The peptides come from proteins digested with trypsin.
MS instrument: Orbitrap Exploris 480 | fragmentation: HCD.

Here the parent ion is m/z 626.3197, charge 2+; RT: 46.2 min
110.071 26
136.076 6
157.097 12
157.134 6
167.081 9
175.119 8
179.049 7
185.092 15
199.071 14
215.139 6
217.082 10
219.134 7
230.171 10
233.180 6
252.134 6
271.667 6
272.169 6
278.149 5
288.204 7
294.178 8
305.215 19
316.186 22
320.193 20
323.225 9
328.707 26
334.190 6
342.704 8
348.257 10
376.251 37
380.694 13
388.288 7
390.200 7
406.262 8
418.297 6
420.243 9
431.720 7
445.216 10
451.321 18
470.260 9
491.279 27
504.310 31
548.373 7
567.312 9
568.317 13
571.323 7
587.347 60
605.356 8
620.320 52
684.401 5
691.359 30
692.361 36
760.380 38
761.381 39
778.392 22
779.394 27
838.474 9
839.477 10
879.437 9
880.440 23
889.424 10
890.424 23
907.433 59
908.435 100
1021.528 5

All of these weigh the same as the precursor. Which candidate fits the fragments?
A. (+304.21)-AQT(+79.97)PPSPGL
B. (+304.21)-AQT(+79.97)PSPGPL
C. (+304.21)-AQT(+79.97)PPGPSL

Candidate C. Matched b and y ions stand at 5 for A, 4 for B and 7 for C.

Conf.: near certain, 99%
Interpreted peaks: 587.347 = b3-H3PO4 | 376.251 = b1 | 504.310 = b2 | 316.186 = y3 | 305.215 = cleaved tag | 348.257 = a1 | 470.260 = y5 | 567.312 = y6 | 879.437 = b5 | 838.474 = b6-H3PO4 | 219.134 = y2 | 684.401 = b4-H3PO4